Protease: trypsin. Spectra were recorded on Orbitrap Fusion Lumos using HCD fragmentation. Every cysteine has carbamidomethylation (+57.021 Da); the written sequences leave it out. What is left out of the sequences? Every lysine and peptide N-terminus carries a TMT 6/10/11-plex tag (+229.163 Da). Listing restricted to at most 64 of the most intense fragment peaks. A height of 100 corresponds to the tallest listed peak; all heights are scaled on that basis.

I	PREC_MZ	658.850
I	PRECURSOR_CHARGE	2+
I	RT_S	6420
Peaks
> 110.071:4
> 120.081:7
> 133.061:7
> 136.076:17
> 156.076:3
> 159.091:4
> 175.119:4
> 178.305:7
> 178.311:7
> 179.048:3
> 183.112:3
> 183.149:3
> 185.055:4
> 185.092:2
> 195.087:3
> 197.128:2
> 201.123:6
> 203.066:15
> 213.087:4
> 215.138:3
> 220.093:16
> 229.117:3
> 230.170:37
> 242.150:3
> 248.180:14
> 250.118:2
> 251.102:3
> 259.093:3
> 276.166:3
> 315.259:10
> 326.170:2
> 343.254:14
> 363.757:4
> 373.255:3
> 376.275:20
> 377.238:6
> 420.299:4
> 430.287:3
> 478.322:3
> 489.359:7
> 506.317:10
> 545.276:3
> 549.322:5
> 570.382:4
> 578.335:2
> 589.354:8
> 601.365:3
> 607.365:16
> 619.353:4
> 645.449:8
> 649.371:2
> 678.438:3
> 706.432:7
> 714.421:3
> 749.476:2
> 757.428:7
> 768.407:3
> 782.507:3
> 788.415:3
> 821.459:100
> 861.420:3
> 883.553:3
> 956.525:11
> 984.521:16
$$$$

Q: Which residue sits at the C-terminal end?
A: It is asparagine (N).

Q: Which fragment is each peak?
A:
mz,ion
133.061,y1
220.093,y2
343.254,b1
506.317,b2
607.365,b3
706.432,b4
821.459,b5
984.521,b6
203.066,y2-NH3
589.354,b3-H2O
315.259,a1
478.322,a2
678.438,a4
956.525,a6
183.112,internal-TV-H2O
201.123,internal-TV
136.076,immonium Y
230.170,whole tag

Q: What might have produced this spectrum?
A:
#1 LYTVDYLSN (prob. 0.99)

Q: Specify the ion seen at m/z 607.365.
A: m/z: 607.365 | Ion: b3 | Description: the first 3 residues (LYT), charge 1+